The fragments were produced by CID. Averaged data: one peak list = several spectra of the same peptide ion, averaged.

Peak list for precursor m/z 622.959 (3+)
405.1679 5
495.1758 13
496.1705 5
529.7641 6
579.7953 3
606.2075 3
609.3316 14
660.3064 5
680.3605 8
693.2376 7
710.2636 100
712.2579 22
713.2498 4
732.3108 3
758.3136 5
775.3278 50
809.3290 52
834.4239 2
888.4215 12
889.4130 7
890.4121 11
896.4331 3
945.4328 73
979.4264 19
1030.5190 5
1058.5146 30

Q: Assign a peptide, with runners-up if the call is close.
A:
1. RIC(cam)ETDIGLVSQC(cam)C(cam)R (secure, 99%)

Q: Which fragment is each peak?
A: y6++ 405.1679; y3 495.1758; y3 13C 496.1705; b9++ 529.7641; y4-NH3 606.2075; b5 660.3064; y5-NH3 693.2376; y5 710.2636; b6-NH3 758.3136; b6 775.3278; y6 809.3290; b7 888.4215; b7 13C 889.4130; b8 945.4328; y8 979.4264; a9 1030.5190; b9 1058.5146

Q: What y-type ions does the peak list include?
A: y3, y5, y6 and y8.

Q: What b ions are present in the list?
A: b5, b6, b7, b8 and b9.